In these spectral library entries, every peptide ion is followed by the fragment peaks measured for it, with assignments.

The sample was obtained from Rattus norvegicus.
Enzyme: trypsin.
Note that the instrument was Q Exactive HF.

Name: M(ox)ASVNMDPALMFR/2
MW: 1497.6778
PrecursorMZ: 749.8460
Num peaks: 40
110.071 6
120.081 6 imm F
141.102 3 int(PA-CO)
155.081 7 b(2)-CH4SO+
159.113 3
169.097 5 int(PA)
175.119 6 y(1)+
191.085 18 a(2)+
219.080 25 b(2)+
242.114 3 b(3)-CH4SO+
282.181 3 int(PAL)
284.128 3
288.101 9 b(3)-H2O+
300.130 3
305.214 3
306.112 6 b(3)+
312.137 3
322.187 3 y(2)+
323.225 4
418.298 5
451.320 7
453.228 4 y(3)+
555.357 6
614.382 4
702.417 3
717.375 4 y(6)-NH3+
720.421 8
727.467 3
734.402 100 y(6)+
848.483 9
849.428 10 y(7)+
877.543 3
980.469 9 y(8)+
1031.551 3
1077.485 3 y(9)-NH3+
1094.512 23 y(9)+
1131.618 3
1193.580 10 y(10)+
1249.723 7
1280.613 12 y(11)+
Match confidence: 0.99

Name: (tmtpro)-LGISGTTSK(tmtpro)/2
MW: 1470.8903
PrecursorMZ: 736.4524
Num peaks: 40
110.071 2
230.170 8
232.177 2
233.180 4
305.214 7 intact tag
323.225 2
388.288 2
390.303 6 a(1)+
418.298 14 b(1)+
451.320 7 y(1)+
475.320 10 b(2)+
560.409 5 a(3)+
588.404 10 b(3)+
639.400 6 y(3)+
662.416 2
675.436 6 b(4)+
732.458 3 b(5)+
740.447 3 y(4)+
797.469 8 y(5)+
833.505 5 b(6)+
884.501 16 y(6)+
899.485 2
934.552 4 b(7)+
997.585 3 y(7)+
1021.586 3 b(8)+
1039.597 2
1054.607 14 y(8)+
1075.697 6
1167.694 4
1239.727 3
1242.739 4
1292.751 4
1298.768 4
1310.764 43
1314.776 12
1316.781 41
1339.764 2
1427.875 2
1453.889 4
1471.899 100 prec+
Match confidence: 0.99